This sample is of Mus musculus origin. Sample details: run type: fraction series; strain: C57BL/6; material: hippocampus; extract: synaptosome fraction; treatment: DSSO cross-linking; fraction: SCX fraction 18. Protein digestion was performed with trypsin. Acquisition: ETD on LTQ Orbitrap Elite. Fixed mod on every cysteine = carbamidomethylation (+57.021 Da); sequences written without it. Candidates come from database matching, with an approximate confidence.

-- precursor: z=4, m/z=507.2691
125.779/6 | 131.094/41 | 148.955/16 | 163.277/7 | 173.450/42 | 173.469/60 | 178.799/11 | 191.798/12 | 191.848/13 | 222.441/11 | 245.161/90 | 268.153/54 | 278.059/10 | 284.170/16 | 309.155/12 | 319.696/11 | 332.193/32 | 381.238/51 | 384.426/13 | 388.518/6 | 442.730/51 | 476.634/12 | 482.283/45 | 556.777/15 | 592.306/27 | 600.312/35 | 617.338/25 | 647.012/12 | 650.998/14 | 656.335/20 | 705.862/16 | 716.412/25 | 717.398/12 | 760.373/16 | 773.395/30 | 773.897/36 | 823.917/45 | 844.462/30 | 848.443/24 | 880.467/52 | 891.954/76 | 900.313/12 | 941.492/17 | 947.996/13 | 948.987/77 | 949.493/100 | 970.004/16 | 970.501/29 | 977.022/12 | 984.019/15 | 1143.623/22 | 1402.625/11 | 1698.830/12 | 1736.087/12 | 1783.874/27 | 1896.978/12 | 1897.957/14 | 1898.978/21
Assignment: AGVSVWVQAVEMDRTLHK (confidence 0.99)
Share of listed intensity explained: 71%
Organism: Mus musculus
Stretches of unproven order: V5-W6, V10-E11, M12-D13
Peak assignments: 131.094 is z1, 245.161 is c3, 268.153 is z2, 284.170 is y2, 319.696 is z5^2+, 332.193 is c4, 381.238 is z3, 442.730 is z7^2+, 482.283 is z4, 556.777 is z9^2+, 592.306 is z10^2+, 617.338 is c6, 647.012 is z17^3+, 656.335 is z11^2+, 705.862 is z12^2+, 716.412 is c7, 773.395 is c14^2+, 773.897 is c14^2+ iso1, 823.917 is c15^2+, 844.462 is c8, 848.443 is z14^2+, 880.467 is c16^2+, 891.954 is z15^2+, 941.492 is z16^2+, 948.987 is c17^2+, 949.493 is c17^2+ iso1, 970.004 is z17^2+, 970.501 is z17^2+ iso1, 1143.623 is c11, 1896.978 is c17